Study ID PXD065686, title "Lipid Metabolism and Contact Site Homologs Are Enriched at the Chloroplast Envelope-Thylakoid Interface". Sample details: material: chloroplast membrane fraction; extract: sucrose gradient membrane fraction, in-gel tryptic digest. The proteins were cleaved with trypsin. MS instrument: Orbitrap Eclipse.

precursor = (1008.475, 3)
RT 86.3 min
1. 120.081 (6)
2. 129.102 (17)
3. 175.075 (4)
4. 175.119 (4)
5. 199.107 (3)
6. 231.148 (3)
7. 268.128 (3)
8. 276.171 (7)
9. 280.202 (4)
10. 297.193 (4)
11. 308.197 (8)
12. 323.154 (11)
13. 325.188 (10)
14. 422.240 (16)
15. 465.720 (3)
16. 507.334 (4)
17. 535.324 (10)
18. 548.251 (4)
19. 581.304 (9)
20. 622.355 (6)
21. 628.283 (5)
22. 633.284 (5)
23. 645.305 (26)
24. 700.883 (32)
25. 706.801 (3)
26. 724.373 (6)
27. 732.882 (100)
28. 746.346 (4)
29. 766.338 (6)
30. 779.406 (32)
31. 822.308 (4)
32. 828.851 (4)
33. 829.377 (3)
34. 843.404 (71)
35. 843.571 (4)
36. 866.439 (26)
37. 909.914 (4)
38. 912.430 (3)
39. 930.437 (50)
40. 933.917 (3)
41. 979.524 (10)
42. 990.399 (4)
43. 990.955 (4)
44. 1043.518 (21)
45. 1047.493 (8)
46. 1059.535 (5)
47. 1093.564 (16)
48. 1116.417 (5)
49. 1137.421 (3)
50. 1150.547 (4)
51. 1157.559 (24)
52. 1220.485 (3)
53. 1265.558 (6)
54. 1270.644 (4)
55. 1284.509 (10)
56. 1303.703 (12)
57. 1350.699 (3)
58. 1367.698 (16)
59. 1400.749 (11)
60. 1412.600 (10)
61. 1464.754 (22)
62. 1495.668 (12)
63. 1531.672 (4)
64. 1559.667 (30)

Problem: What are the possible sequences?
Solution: FKPAPTSC[Carbamidomethyl]FNDM[Oxidation]FPPLNLSPTPPM[Oxidation]ER
Match confidence: 0.99
Other contenders: none in contention

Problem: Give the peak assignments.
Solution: y13^2 (732.882); y7 (843.404); y8 (930.437); y13-64^2 (700.883); y7-64 (779.406); b13 (1559.667); y5 (645.305); y8-64 (866.439); y10 (1157.559); y13 (1464.754); y9 (1043.518); y10-64 (1093.564); y12 (1367.698); internal-PPLN (422.240); y12-64 (1303.703); b13-64 (1495.668); y5^2 (323.154); y13-64 (1400.749); y9-64 (979.524); internal-PPLNL (535.324); b12 (1412.600); internal-PLN (325.188); y5-64 (581.304); internal-PPL (308.197); b18^2 (1047.493); b2 (276.171); y13-17^2 (724.373); internal-PPLNLS (622.355); b11 (1265.558); imm F (120.081); y5-17 (628.283); b11^2 (633.284); b10 (1150.547); y4 (548.251); b17^2 (990.955); y1 (175.119); a13 (1531.672); y6 (746.346); y11 (1270.644); internal-KPA (297.193); y8-18 (912.430); internal-PT (199.107); b12^2 (706.801); y8^2 (465.720)